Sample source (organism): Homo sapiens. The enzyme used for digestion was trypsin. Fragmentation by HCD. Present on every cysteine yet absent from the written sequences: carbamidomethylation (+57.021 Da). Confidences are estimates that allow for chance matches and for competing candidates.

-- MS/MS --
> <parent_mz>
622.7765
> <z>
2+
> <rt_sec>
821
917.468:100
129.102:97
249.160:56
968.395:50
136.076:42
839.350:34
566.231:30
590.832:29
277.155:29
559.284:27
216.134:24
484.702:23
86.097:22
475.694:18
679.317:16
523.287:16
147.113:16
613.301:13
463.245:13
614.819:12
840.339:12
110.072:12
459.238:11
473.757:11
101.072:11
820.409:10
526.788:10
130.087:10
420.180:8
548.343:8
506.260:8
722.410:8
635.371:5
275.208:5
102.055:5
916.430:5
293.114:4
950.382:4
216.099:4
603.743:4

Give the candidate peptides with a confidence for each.
LYECSECRK
Match probability: 99%

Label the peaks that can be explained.
86.097  imm(L/I)
102.055  imm(E)
129.102  y1-H2O
130.087  y1-NH3
136.076  imm(Y)
147.113  y1
249.160  a2
277.155  b2
293.114  int(YE)
420.180  y6²⁺
463.245  y3
475.694  y7-H2O²⁺
484.702  y7²⁺
566.231  b4
679.317  y5
839.350  y6
950.382  y7-H2O
968.395  y7

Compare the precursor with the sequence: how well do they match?
theoretical_mz=622.7735; error=+4.7 ppm.

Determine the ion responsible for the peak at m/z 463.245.
m/z 463.245 represents y3, namely the last 3 residues (CRK), charge 1+.